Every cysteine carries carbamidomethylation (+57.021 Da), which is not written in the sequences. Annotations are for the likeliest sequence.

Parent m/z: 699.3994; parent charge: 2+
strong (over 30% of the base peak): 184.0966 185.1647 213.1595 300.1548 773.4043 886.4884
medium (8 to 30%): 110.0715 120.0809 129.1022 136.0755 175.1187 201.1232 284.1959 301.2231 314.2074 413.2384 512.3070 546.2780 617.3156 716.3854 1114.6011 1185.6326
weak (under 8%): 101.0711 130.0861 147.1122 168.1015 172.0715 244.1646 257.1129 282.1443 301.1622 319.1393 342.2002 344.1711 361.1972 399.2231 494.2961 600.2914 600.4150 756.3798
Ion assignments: y1 +R (175.1187), y2 +W (361.1972), y4 +GQ (546.2780), y5 +A (617.3156), y6 +V (716.3854), y7 +G (773.4043), y8 +L (886.4884), y9 +K[+100.0160] (1114.6011), y10 +A (1185.6326), b2 +VL (213.1595), b3 +A (284.1959), b4 +K[+100.0160] (512.3070), y2-NH3 (344.1711), y5-NH3 (600.2914), y7-NH3 (756.3798), b4-H2O (494.2961), a2 (185.1647), int AK[+100.0160] (300.1548), int K[+100.0160]L-CO (314.2074), int K[+100.0160]L (342.2002), int K[+100.0160]LG (399.2231), int LAK[+100.0160] (413.2384), imm. Q (101.0711)
Likeliest peptide: VLAK[+100.0160]LGVAGQWR (very strong, 99%)
Modified residues: succinylation on K4 | Monoisotopic mass: 1396.7827 Da | Cleavages seen: 9 of 11 | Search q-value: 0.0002 | From protein: Ubiquitin carboxyl-terminal hydrolase isozyme L1 (Uchl1, Q9R0P9) | Residues: 16-27 | Organism: Mus musculus | Observed mass: 1396.784 Da

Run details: Sample: Mus musculus. Conditions of this sample: strain: C57BL/6; material: brain tissue; treatment: sham (saline injection); time: 3 days after surgery; extract: succinyllysine-enriched peptides. The digestion used trypsin. How were the spectra acquired? On Q Exactive HF, using HCD.